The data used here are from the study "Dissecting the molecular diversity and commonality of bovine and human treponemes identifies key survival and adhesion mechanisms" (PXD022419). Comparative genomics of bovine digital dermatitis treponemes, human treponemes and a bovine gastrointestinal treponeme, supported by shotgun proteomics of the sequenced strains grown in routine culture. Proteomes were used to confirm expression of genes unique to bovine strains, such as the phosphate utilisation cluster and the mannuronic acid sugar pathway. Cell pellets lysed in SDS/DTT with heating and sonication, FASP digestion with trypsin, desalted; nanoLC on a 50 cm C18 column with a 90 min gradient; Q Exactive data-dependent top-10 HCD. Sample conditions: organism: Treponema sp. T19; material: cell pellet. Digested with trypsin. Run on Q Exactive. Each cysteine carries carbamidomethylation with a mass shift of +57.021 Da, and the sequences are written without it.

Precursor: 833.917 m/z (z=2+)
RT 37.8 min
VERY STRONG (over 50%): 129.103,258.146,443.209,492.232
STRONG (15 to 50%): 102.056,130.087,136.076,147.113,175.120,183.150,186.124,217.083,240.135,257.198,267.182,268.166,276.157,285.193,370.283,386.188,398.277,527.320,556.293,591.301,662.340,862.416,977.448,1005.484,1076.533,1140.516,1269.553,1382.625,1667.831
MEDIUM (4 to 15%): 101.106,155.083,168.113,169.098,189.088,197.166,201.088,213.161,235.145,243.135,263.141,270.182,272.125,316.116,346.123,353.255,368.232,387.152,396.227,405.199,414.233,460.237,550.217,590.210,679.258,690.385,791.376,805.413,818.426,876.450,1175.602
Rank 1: KGVIEYDAEAVSEEK
Match probability: 99%
Calculated mass: 1665.8097 Da; Intensity explained: 77%; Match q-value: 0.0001; Protein match: Probable transcriptional regulatory protein HMPREF9195_01313 (HMPREF9195_01313, A0AA87TEU5); Residues: 137-151; Measured neutral mass: 1665.819 Da; Order taken from the database: K1-G2
Annotation: 101.106: a1, 102.056: imm E, 129.103: y1-H2O, 130.087: y1-NH3, 136.076: imm Y, 147.113: y1, 168.113: b2-H2O, 169.098: b2-NH3, 186.124: b2, 189.088: internal SE-CO, 201.088: internal AE, 213.161: internal VI, 217.083: internal SE, 243.135: internal IE, 257.198: a3, 258.146: y2-H2O, 267.182: b3-H2O, 268.166: b3-NH3, 270.182: internal GVI, 272.125: internal AEA, 276.157: y2, 285.193: b3, 316.116: internal DAE, 346.123: internal SEE, 370.283: a4, 387.152: internal DAEA, 398.277: b4, 405.199: y3, 492.232: y4, 527.320: b5, 591.301: y5, 662.340: y6, 690.385: b6, 791.376: y7, 805.413: b7, 862.416: y8, 876.450: b8, 977.448: y9, 1005.484: b9, 1076.533: b10, 1140.516: y10, 1175.602: b11, 1269.553: y11, 1382.625: y12